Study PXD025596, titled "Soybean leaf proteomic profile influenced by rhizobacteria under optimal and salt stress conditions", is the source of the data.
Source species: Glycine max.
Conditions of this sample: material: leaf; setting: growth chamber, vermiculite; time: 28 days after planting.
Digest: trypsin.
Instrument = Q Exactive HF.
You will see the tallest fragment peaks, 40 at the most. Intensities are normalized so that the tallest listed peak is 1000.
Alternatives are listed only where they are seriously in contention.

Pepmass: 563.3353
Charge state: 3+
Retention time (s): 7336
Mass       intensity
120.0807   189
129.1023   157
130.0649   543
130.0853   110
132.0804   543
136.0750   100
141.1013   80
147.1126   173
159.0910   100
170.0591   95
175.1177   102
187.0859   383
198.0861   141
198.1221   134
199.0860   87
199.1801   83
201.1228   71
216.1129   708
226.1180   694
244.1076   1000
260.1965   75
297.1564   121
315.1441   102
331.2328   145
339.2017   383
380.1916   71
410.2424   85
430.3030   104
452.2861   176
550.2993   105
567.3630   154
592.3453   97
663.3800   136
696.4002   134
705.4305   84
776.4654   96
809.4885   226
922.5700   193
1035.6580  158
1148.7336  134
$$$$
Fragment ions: 129.1023 = y1-H2O, 130.0853 = y1-NH3, 147.1126 = y1, 159.0910 = imm(W), 198.1221 = PQ-CO internal, 216.1129 = a2, 226.1180 = PQ internal, 244.1076 = b2, 260.1965 = y2, 297.1564 = APQ internal, 315.1441 = b3, 331.2328 = y3, 339.2017 = PQL internal, 380.1916 = LEH internal, 410.2424 = APQL internal, 430.3030 = y4, 452.2861 = PQLL internal, 567.3630 = y5, 696.4002 = y6, 809.4885 = y7, 922.5700 = y8, 1035.6580 = y9, 1148.7336 = y10
Call: GWAPQLLILEHVAIK [high]
Calculated mass: 1686.9821 Da
Explained intensity: 65%
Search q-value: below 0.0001
Order taken from the database: G1-W2, P4-Q5